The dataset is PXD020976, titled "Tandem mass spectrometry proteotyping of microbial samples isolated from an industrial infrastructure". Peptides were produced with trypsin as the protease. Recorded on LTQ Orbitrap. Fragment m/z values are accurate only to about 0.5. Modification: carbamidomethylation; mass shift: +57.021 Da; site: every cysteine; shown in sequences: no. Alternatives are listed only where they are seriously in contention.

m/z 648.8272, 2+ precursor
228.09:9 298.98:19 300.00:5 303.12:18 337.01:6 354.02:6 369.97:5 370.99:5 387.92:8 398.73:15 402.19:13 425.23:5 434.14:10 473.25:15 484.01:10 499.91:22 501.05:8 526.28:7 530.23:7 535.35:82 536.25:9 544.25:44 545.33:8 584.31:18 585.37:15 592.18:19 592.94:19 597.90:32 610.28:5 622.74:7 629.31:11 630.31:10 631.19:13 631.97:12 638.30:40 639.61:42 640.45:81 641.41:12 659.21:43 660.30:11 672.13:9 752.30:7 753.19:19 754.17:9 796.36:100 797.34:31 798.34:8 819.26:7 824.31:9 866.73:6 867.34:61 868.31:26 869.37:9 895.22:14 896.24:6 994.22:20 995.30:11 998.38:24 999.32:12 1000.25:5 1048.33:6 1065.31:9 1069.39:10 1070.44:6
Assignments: 303.12 is y3 | 402.19 is y4 | 473.25 is y5 | 544.25 is y6 | 659.21 is y7 | 796.36 is y8 | 398.73 is y8++ | 867.34 is y9 | 434.14 is y9++ | 998.38 is y10 | 499.91 is y10++ | 1069.39 is y11 | 535.35 is y11++ | 592.18 is y12++ | 228.09 is b2 | 298.98 is b3 | 638.30 is b6 | 753.19 is b7 | 824.31 is b8 | 895.22 is b9 | 1065.31 is b11 | 425.23 is y9-H2O++ | 1048.33 is b11-NH3 | 610.28 is a6 | 639.61 is p-H2O++ | 545.33 is y6 13C | 660.30 is y7 13C | 754.17 is b7 13C | 797.34 is y8 13C | 868.31 is y9 13C | 896.24 is b9 13C | 999.32 is y10 13C | 1070.44 is y11 13C
Proposed peptide: LNAMAHDAAVAGR
Chance of being right: 0.99
Mods: none
Monoisotopic mass: 1295.6405 Da
Mass error: -0.5 ppm
Bonds covered: 11 of 12
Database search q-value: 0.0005
Measured neutral mass: 1295.640 Da
Order not shown by the fragments: G12-R13